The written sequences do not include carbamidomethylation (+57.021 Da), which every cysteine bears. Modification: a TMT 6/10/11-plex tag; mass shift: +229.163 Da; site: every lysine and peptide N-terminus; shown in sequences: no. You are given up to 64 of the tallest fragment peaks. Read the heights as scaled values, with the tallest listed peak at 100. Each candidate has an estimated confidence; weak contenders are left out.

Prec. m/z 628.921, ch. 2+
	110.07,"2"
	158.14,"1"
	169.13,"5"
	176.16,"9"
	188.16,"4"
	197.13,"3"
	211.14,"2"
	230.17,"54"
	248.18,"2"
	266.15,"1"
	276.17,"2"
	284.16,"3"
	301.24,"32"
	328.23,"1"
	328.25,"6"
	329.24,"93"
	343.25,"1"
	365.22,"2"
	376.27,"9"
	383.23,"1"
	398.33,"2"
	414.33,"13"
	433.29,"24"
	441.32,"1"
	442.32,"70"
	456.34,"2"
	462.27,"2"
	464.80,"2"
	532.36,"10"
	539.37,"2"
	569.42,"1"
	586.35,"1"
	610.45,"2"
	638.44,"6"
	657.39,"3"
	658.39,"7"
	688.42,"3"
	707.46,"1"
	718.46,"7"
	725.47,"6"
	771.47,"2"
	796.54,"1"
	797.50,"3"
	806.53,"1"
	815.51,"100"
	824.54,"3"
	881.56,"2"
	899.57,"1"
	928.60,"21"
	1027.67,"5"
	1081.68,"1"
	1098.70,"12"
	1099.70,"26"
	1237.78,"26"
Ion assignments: [(376.27, "y1"), (433.29, "y2"), (532.36, "y3"), (718.46, "y5"), (815.51, "y6"), (928.60, "y7"), (464.80, "y7^2+"), (329.24, "b1"), (442.32, "b2"), (539.37, "b3"), (638.44, "b4"), (725.47, "b5"), (824.54, "b6"), (881.56, "b7"), (797.50, "y6-H2O"), (707.46, "b5-H2O"), (806.53, "b6-H2O"), (301.24, "a1"), (414.33, "a2"), (610.45, "a4"), (796.54, "a6"), (169.13, "int(PV-CO)"), (197.13, "int(PV)"), (211.14, "int(IP)"), (266.15, "int(PVS-H2O)"), (284.16, "int(PVS)"), (383.23, "int(PVSV)"), (230.17, "cleaved tag")]
Assignment: VIPVSVGK
Confidence: 0.99
Other contenders: nothing close
Calculated monoisotopic mass: 1255.8270 Da
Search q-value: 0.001
Species: Nematostella vectensis
Order taken from the database: none

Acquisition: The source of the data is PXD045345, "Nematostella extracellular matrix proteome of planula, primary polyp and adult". Sample organism: Nematostella vectensis. Sample details: material: decellularized mesoglea (extracellular matrix). For digestion, trypsin was used. Data acquired on Q Exactive.